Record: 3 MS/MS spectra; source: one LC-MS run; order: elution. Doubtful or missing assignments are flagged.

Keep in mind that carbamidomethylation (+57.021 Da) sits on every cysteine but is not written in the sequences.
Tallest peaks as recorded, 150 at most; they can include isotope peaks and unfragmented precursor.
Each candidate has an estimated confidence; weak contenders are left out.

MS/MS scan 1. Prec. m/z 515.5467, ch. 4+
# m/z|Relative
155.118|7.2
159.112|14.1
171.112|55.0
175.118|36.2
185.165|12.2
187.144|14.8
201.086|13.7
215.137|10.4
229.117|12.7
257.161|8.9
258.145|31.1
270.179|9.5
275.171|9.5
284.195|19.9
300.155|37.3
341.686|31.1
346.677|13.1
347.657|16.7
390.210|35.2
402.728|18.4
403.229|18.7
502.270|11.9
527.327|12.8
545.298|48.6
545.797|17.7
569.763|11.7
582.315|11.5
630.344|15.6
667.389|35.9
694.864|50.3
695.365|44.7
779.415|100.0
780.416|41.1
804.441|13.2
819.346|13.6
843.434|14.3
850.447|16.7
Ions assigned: -
Top candidate: none found

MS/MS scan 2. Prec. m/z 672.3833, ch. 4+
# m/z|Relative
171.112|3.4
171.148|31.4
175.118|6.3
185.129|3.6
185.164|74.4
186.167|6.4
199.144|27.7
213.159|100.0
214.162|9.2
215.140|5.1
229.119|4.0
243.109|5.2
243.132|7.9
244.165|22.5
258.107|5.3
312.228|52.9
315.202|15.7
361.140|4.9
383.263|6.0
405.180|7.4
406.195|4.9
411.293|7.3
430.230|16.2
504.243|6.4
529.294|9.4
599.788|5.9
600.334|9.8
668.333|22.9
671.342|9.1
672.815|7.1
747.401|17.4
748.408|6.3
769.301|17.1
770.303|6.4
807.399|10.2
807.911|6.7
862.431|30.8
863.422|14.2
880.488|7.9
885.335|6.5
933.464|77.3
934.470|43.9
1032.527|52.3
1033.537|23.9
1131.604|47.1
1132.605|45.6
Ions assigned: -
Top candidate: no peptide assigned
Seems to contain ions of: LVVVADFAVDAPK/2 at m/z 672.38, with b2+ 213.159, y2+ 244.165, b3+ 312.228, y3+ 315.202, b4+ 411.293, y4+ 430.230, y5+ 529.294, y6+ 600.334, y7+ 747.401, y8+ 862.431, y9+ 933.464, y11+ 1131.604

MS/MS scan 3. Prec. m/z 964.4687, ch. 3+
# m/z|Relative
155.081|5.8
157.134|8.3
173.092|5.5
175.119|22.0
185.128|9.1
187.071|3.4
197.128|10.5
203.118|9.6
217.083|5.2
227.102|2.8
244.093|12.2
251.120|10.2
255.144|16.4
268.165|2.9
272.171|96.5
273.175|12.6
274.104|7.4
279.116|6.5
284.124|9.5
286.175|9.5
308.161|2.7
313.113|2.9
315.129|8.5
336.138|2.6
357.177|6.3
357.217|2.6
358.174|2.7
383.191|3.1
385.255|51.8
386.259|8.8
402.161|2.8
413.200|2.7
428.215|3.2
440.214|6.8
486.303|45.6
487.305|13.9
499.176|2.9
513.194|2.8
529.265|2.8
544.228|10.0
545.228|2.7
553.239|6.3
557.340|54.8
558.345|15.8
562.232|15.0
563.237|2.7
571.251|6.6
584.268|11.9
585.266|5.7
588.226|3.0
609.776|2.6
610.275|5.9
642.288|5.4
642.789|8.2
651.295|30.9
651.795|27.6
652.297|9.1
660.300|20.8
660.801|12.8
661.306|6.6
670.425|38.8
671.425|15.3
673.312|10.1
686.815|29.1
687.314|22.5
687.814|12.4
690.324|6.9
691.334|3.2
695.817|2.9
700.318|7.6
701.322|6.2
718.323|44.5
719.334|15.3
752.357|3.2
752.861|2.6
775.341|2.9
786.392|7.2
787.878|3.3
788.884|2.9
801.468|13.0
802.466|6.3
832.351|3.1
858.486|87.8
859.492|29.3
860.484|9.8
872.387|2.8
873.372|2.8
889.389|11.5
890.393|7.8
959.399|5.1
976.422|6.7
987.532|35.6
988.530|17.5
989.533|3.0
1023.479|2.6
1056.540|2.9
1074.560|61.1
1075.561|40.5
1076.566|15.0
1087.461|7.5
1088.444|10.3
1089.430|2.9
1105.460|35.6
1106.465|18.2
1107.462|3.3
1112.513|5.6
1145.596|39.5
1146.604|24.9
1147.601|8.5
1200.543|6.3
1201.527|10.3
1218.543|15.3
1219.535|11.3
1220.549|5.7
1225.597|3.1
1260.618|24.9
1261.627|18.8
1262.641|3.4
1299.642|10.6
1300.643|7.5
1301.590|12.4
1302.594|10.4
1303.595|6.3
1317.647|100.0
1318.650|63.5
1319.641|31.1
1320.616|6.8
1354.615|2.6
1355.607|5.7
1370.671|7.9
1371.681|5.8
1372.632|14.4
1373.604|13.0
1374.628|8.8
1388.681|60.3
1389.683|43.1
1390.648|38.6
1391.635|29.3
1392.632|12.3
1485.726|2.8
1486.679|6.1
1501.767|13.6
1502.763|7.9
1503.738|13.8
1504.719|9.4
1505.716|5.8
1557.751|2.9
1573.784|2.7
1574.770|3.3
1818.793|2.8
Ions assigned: y1+ +R 175.119, y2+ +P 272.171, y3+ +L 385.255, y4+ +T 486.303, y5+ +A 557.340, y6+ +L 670.425, y7+ +M 801.468, y8+ +G 858.486, y9+ +E 987.532, y10+ +S 1074.560, y11+ +A 1145.596, y12+ +D 1260.618, y13+ +G 1317.647, y14+ +A 1388.681, y15+ +I 1501.767, b2+ +FM 279.116, b3+ +G 336.138, b5+ +PE 562.232, b7+ +GV 718.323, b8+ +G 775.341, b9+ +N 889.389, b10+ +S 976.422, b11+ +E 1105.460, b12+ +I 1218.543, y2-NH3+ 255.144, y10-H2O+ 1056.540, y10-NH3++ 529.265, y13-H2O+ 1299.642, y14-H2O+ 1370.671, b7-H2O+ 700.318, b10-NH3+ 959.399, b11-NH3+ 1088.444, b12-H2O+ 1200.543, b12-NH3+ 1201.527, b13-H2O+ 1301.590, b14-NH3+ 1373.604, b15-NH3+ 1486.679, a2+ 251.120, a7+ 690.324, int GP 155.081, int AI-CO 157.134, int TA 173.092, int AI 185.128, int EG 187.071, int SE 217.083, int PE 227.102, int AGD 244.093, int ITA-H2O 268.165, int DAS 274.104, int GPE 284.124, int ITA 286.175, int AGDA 315.129, int IAGD 357.177, int VGNS 358.174, int PEGV 383.191, int PEGVG 440.214, y2+ isotope 273.175, y3+ isotope 386.259, y4+ isotope 487.305, y5+ isotope 558.345, b5+ isotope 563.237, y6+ isotope 671.425, b7-H2O+ isotope 701.322, y7+ isotope 802.466, y8+ isotope 859.492, b9+ isotope 890.393, y9+ isotope 988.530, y9+ 2nd isotope 989.533, y10+ isotope 1075.561, y10+ 2nd isotope 1076.566, b11+ isotope 1106.465, b11+ 2nd isotope 1107.462, y11+ isotope 1146.604, y11+ 2nd isotope 1147.601, y12+ isotope 1261.627, y12+ 2nd isotope 1262.641, y13-H2O+ isotope 1300.643, b13-H2O+ isotope 1302.594, b13-H2O+ 2nd isotope 1303.595, y13+ isotope 1318.650, y14-H2O+ isotope 1371.681, y14+ isotope 1389.683, y15+ isotope 1502.763
Top candidate: FMGPEGVGNSEITAIAGDASEGMLATLPR
Reliability: high, 99%
Other possibilities: none found
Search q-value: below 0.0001 | Protein: Leucine-, isoleucine-, valine-, threonine-, and alanine-binding protein (braC, P21175) | Order not fixed by the main ion series: F1-M2, P4-E5, G6-V7, T13-A14

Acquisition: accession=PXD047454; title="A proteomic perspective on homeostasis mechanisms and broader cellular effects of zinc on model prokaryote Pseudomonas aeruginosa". Sample organism: Pseudomonas aeruginosa PAO1. Experimental condition: material: cells; medium: M9 minimal medium; time: 16 h (mid-log phase). The digest was prepared with trypsin. Spectra were acquired on Q Exactive.